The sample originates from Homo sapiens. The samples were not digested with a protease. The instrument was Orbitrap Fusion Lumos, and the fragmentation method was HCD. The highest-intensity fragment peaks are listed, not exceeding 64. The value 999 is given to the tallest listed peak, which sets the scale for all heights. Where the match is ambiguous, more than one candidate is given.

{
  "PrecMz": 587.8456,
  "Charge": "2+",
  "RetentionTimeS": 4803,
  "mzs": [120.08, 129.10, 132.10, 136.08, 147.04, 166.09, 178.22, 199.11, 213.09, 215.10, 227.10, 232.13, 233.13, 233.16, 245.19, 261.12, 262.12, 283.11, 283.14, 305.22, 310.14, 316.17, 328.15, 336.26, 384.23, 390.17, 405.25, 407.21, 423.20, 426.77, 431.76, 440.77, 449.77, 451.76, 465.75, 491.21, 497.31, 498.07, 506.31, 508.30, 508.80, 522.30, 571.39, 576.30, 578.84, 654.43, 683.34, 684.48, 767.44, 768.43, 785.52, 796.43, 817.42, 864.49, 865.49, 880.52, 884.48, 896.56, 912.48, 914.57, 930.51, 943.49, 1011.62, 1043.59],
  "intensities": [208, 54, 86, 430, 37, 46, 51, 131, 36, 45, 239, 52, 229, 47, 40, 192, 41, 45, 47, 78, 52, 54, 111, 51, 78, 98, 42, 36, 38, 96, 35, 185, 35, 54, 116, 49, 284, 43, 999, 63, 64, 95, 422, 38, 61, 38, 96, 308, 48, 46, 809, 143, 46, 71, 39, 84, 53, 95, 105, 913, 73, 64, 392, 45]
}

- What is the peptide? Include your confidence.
  1. YPETLGRLLI [99%]

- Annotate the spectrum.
  132.10 = y1, 136.08 = Y immonium, 199.11 = int PE-CO, 227.10 = int PE, 233.13 = a2, 245.19 = y2, 261.12 = b2, 310.14 = int PET-H2O, 328.15 = int PET, 390.17 = b3, 465.75 = b8 2+, 491.21 = b4, 497.31 = y9-H2O 2+, 506.31 = y9 2+, 522.30 = b9 2+, 571.39 = y5, 578.84 = parent-H2O 2+, 684.48 = y6, 785.52 = y7, 817.42 = b7, 896.56 = y8-H2O, 914.57 = y8, 930.51 = b8, 1011.62 = y9, 1043.59 = b9

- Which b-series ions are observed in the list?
  b2, b3, b4, b7, b8 and b9.

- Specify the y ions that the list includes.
  y1, y2, y5, y6, y7, y8 and y9.

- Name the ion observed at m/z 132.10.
  The peak at m/z 132.10 is y1: the last residue (I), charge 1+.